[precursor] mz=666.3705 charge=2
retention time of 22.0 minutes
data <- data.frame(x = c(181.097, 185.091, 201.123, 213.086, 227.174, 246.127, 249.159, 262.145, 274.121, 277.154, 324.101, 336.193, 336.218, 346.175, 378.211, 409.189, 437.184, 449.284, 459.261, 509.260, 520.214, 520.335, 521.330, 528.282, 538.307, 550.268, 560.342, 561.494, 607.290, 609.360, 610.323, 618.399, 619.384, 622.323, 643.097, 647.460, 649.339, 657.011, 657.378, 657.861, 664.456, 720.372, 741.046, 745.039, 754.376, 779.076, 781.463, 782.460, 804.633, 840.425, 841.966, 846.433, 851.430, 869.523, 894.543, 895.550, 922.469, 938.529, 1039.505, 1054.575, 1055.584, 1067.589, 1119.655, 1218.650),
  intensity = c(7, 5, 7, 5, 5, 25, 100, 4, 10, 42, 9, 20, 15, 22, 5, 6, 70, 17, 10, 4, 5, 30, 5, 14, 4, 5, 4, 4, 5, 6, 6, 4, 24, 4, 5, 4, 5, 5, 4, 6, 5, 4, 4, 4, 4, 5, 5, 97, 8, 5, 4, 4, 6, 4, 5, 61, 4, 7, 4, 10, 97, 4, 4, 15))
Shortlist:
#1 LYC[Carbamidomethyl]IYVAIGQK[Label:2H(4)]	0.99
Chemical formula: C62H94[2H]4N14O16S; Calculated monoisotopic mass: 1330.7257 Da; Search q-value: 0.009; From protein: ATP synthase F(1) complex subunit alpha, mitochondrial (ATP5F1A, P25705); Location: 242-252; Species: Homo sapiens; Neutral mass: 1330.726 Da
What each peak is: 246.127 = int(C[Carbamidomethyl]I-28), 249.159 = a2, 274.121 = int(C[Carbamidomethyl]I), 277.154 = b2, 324.101 = int(YC[Carbamidomethyl]), 336.218 = y3, 409.189 = a3, 437.184 = b3, 520.335 = y5, 550.268 = b4, 657.861 = prec-17^2, 895.550 = y8, 1055.584 = y9, 1218.650 = y10

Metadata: Species sampled: Homo sapiens. The sample: treatment: vehicle (DMSO). Cleaved with trypsin. The instrument in this experiment was Orbitrap Fusion Lumos; ions were fragmented by HCD.